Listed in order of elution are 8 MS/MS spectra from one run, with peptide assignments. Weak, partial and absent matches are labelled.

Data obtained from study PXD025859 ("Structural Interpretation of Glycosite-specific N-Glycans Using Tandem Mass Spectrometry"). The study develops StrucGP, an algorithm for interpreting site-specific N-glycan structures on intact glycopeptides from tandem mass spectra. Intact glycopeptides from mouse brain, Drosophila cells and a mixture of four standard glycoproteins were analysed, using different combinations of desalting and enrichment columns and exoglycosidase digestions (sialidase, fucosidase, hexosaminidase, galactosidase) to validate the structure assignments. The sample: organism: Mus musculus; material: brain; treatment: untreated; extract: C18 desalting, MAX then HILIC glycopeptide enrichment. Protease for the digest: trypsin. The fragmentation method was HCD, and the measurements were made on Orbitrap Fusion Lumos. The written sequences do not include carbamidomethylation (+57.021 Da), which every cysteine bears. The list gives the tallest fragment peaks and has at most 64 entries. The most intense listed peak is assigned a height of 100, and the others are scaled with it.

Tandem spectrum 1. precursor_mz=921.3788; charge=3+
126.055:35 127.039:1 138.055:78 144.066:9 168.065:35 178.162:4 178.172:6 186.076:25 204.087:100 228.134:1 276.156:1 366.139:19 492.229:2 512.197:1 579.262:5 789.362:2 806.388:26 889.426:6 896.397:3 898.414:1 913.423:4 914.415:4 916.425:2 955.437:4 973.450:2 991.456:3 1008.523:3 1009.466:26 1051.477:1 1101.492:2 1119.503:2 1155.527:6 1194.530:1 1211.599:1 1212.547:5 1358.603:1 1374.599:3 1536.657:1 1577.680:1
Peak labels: 276.16: y2; 492.23: y4; 579.26: y5; 228.13: b2; 138.06: oxonium HexNAc fragment; 144.07: oxonium HexNAc fragment; 168.07: oxonium HexNAc-2H2O; 186.08: oxonium HexNAc-H2O; 204.09: oxonium HexNAc; 366.14: oxonium HexHexNAc; 512.20: oxonium HexHexNAcFuc; 806.39: Y0; 1009.47: Y1; 1155.53: Y1+Fuc; 1212.55: Y2; 1358.60: Y2+Fuc; 1374.60: Y3; 1536.66: Y4
Match: NISSEEK with an N-glycan of about 1956 Da, composition not settled
Confidence: strong, 90%

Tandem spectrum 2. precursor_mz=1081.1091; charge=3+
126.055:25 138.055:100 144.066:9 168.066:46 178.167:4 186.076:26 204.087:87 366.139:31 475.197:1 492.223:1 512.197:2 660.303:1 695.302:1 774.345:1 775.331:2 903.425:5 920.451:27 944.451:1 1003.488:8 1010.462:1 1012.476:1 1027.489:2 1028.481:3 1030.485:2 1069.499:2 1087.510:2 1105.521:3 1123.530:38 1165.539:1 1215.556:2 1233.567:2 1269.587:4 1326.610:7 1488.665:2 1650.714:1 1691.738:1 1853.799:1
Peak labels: 492.22: y4; 660.30: b6; 774.35: b7; 475.20: y4-NH3; 138.06: oxonium HexNAc fragment; 144.07: oxonium HexNAc fragment; 168.07: oxonium HexNAc-2H2O; 186.08: oxonium HexNAc-H2O; 204.09: oxonium HexNAc; 366.14: oxonium HexHexNAc; 512.20: oxonium HexHexNAcFuc; 920.45: Y0; 1123.53: Y1; 1269.59: Y1+Fuc; 1326.61: Y2; 1488.67: Y3; 1650.71: Y4
Match: LSVECANK, glycosylated (about 2321 Da of glycan, composition uncertain)
Confidence: strong, 90%

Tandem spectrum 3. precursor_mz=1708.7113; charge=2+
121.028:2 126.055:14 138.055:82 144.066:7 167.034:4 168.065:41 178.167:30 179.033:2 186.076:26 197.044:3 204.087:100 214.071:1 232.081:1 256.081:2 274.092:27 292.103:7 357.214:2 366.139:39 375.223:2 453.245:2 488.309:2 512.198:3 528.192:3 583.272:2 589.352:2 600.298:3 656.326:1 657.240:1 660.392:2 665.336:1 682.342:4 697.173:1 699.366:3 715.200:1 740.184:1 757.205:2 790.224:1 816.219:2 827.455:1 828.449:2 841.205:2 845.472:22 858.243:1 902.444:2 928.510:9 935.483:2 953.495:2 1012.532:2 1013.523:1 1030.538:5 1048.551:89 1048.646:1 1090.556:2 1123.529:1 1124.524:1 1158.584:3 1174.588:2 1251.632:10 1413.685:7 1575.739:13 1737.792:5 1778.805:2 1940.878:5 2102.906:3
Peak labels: 375.22: y3; 488.31: y4; 589.35: y5; 660.39: y6; 600.30: b6; 699.37: b7; 357.21: y3-H2O; 453.25: b5-H2O; 583.27: b6-NH3; 682.34: b7-NH3; 138.06: oxonium HexNAc fragment; 144.07: oxonium HexNAc fragment; 168.07: oxonium HexNAc-2H2O; 186.08: oxonium HexNAc-H2O; 204.09: oxonium HexNAc; 274.09: oxonium NeuAc-H2O; 292.10: oxonium NeuAc; 366.14: oxonium HexHexNAc; 512.20: oxonium HexHexNAcFuc; 528.19: oxonium Hex2HexNAc; 657.24: oxonium HexHexNAcNeuAc; 845.47: Y0; 1048.55: Y1; 1251.63: Y2; 1413.69: Y3; 1575.74: Y4; 1737.79: Y5
Match: ANATIEVK, glycosylated (about 2571 Da of glycan, composition uncertain)
Confidence: strong, 90%

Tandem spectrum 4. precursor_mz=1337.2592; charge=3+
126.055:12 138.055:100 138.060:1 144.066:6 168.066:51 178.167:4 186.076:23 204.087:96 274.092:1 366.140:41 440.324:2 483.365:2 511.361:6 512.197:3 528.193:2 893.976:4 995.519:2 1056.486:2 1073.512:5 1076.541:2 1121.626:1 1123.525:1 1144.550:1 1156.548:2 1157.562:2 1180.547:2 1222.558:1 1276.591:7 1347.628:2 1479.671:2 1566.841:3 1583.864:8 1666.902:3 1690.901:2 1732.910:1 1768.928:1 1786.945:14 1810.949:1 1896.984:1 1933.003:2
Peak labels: 1073.51: y10; 1144.55: y11; 440.32: b4; 511.36: b5; 1121.63: b11; 1056.49: y10-NH3; 483.37: a5; 138.06: oxonium HexNAc fragment; 144.07: oxonium HexNAc fragment; 168.07: oxonium HexNAc-2H2O; 186.08: oxonium HexNAc-H2O; 204.09: oxonium HexNAc; 366.14: oxonium HexHexNAc; 512.20: oxonium HexHexNAcFuc; 528.19: oxonium Hex2HexNAc; 893.98: Y1^2+; 995.52: Y2^2+; 1076.54: Y3^2+; 1157.56: Y4^2+; 1583.86: Y0; 1786.95: Y1; 1933.00: Y1+Fuc
Match: KVLVAPPSEEANTTK carrying about 2426 Da of N-glycan of unsettled composition
Confidence: strong, 90%

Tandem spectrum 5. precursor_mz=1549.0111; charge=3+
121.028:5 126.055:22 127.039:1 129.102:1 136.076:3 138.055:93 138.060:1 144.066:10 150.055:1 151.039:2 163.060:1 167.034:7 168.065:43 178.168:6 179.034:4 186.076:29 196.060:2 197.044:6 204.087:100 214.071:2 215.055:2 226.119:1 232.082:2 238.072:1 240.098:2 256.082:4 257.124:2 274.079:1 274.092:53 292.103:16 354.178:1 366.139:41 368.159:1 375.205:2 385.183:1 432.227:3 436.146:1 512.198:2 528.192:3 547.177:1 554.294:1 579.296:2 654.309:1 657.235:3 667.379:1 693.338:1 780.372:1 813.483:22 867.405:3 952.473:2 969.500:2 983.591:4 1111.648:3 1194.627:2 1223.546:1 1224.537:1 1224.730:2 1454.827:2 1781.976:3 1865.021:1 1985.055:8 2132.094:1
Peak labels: 813.48: y9; 983.59: y11; 1111.65: y12; 1224.73: y13; 1454.83: y15; 969.50: b9; 129.10: y1-H2O; 654.31: b6-NH3; 952.47: b9-NH3; 138.06: oxonium HexNAc fragment; 144.07: oxonium HexNAc fragment; 168.07: oxonium HexNAc-2H2O; 186.08: oxonium HexNAc-H2O; 204.09: oxonium HexNAc; 274.09: oxonium NeuAc-H2O; 292.10: oxonium NeuAc; 366.14: oxonium HexHexNAc; 512.20: oxonium HexHexNAcFuc; 528.19: oxonium Hex2HexNAc; 657.24: oxonium HexHexNAcNeuAc; 1781.98: Y0; 1985.06: Y1; 226.12: int PGA
Match: NNVTEIQGIPGAASGLIK carrying about 2862 Da of N-glycan of unsettled composition, taking the precursor as the M+1 isotope peak
Confidence: strong, 90%

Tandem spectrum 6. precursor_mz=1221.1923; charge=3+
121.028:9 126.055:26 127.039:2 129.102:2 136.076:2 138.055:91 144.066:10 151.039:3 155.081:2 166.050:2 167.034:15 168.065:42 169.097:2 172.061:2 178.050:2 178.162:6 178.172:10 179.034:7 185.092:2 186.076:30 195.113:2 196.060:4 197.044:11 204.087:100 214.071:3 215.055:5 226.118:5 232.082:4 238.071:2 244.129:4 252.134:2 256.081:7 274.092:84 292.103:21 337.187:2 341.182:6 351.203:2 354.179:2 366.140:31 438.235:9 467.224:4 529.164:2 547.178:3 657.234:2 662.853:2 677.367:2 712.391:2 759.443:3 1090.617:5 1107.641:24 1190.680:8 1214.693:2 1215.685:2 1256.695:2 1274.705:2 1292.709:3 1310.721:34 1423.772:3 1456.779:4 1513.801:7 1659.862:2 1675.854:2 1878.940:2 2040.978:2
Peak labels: 341.18: y6^2+; 759.44: b7; 129.10: y1-H2O; 138.06: oxonium HexNAc fragment; 144.07: oxonium HexNAc fragment; 168.07: oxonium HexNAc-2H2O; 186.08: oxonium HexNAc-H2O; 204.09: oxonium HexNAc; 274.09: oxonium NeuAc-H2O; 292.10: oxonium NeuAc; 366.14: oxonium HexHexNAc; 657.23: oxonium HexHexNAcNeuAc; 1107.64: Y0; 1310.72: Y1; 1456.78: Y1+Fuc; 1513.80: Y2; 1659.86: Y2+Fuc; 1675.85: Y3
Match: VLTLAN(HexNAc5Hex5Fuc1NeuAc2)FTTK
Confidence: strong, 90%

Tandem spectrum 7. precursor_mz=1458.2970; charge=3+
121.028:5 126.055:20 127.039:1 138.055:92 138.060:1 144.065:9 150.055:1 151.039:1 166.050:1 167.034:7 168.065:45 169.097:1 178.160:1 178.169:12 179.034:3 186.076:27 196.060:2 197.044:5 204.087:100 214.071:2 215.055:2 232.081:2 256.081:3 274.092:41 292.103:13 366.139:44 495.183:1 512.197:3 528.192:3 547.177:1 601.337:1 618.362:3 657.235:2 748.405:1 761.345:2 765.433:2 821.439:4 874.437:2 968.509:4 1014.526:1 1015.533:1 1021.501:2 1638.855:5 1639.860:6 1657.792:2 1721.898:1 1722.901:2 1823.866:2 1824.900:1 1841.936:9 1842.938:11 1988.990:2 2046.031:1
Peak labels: 618.36: y5; 765.43: y6; 761.35: b7; 874.44: b8; 1021.50: b9; 601.34: y5-NH3; 748.41: y6-NH3; 138.06: oxonium HexNAc fragment; 144.07: oxonium HexNAc fragment; 168.07: oxonium HexNAc-2H2O; 186.08: oxonium HexNAc-H2O; 204.09: oxonium HexNAc; 274.09: oxonium NeuAc-H2O; 292.10: oxonium NeuAc; 366.14: oxonium HexHexNAc; 512.20: oxonium HexHexNAcFuc; 528.19: oxonium Hex2HexNAc; 657.24: oxonium HexHexNAcNeuAc; 1638.86: Y0; 1841.94: Y1; 1639.86: Y0 13C; 1842.94: Y1 13C
Match: MTQESALIFPFLNK, glycosylated (about 2733 Da of glycan, composition uncertain), taking the precursor as the M+1 isotope peak
Confidence: strong, 90%

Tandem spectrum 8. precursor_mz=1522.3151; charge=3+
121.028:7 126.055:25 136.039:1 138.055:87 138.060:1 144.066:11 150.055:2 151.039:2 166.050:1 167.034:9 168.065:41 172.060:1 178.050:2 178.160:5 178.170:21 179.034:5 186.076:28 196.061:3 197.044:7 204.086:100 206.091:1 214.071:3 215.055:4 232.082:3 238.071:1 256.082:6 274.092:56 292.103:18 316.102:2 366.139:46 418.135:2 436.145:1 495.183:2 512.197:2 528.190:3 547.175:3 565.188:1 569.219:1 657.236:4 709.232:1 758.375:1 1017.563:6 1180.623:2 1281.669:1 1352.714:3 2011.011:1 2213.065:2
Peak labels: none made
Match: no confident match